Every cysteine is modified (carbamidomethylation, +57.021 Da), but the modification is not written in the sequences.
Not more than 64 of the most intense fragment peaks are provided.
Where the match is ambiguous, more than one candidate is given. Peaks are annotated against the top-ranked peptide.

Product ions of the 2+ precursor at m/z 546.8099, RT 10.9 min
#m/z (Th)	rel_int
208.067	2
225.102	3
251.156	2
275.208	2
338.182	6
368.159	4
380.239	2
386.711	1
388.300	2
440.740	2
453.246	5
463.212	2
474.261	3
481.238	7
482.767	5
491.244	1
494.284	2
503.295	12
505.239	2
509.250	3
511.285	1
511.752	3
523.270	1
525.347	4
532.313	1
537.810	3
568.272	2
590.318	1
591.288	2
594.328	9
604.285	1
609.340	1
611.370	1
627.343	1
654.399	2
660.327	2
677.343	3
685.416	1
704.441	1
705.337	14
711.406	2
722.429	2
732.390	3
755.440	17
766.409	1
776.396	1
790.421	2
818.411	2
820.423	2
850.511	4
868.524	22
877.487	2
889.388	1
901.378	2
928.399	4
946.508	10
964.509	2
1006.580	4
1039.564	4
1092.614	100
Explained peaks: 275.208 y2, 525.347 y4, 654.399 y5, 755.440 y6, 868.524 y7, 503.295 y8 2+, 338.182 b3, 568.272 b5, 705.337 b6, 818.411 b7, 946.508 b8, 850.511 y7-H2O, 494.284 y8-H2O 2+, 790.421 a7, 537.810 p-H2O 2+, 1092.614 p, 368.159 TEH internal, 481.238 HLTE internal
Peptide candidates: {"SHLTEHLKK": "near certain, 99%"}
Formula: C48H81N15O14
Theoretical neutral mass: 1091.6087 Da
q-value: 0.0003
From protein: Small ribosomal subunit protein uS15 (rpsO, A5FJZ2)
Position in protein: 36-44
Species: Flavobacterium johnsoniae
Observed mass: 1091.605 Da
Specificity: one end was not made by the enzyme
Order not shown by the fragments: none

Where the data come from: Organism(s): Flavobacterium johnsoniae. Digestion: trypsin. The spectra were recorded on timsTOF Pro.